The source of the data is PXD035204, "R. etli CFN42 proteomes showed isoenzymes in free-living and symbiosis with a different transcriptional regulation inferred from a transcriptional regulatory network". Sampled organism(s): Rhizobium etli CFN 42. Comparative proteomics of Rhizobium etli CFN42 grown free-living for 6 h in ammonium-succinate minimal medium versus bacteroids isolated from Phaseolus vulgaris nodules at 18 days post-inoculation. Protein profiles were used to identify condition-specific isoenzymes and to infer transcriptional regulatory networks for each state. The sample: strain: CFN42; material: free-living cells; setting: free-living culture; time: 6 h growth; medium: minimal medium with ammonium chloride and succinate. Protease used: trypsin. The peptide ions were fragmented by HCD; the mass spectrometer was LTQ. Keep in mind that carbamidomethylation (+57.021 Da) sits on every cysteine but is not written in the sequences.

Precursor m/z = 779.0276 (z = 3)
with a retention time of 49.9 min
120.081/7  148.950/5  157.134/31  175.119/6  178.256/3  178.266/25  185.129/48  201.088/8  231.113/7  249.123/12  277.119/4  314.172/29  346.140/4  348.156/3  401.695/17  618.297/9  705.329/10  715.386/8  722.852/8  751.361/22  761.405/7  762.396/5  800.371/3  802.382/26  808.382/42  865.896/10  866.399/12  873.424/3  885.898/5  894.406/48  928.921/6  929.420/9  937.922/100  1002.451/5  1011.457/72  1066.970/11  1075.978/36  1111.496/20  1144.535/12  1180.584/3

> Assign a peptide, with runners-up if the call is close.
LAEFSGDNGGSRPSSAPSGGGGGGTR
P(correct): 0.99

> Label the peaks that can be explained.
120.081,imm F
157.134,a2
175.119,y1
185.129,b2
201.088,int AE
249.123,int EF-CO
277.119,int EF
314.172,b3
348.156,int AEF
401.695,y10²⁺
618.297,y8
705.329,y9
722.852,y17²⁺
751.361,y18²⁺
802.382,y10
808.382,y19²⁺
865.896,y20²⁺
866.399,y20²⁺ iso1
873.424,y11
885.898,y21-NH3²⁺
894.406,y21²⁺
928.921,y22-H2O²⁺
929.420,y22-H2O²⁺ iso1
937.922,y22²⁺
1002.451,y23-H2O²⁺
1011.457,y23²⁺
1066.970,y24-H2O²⁺
1075.978,y24²⁺
1111.496,y25²⁺
1144.535,y14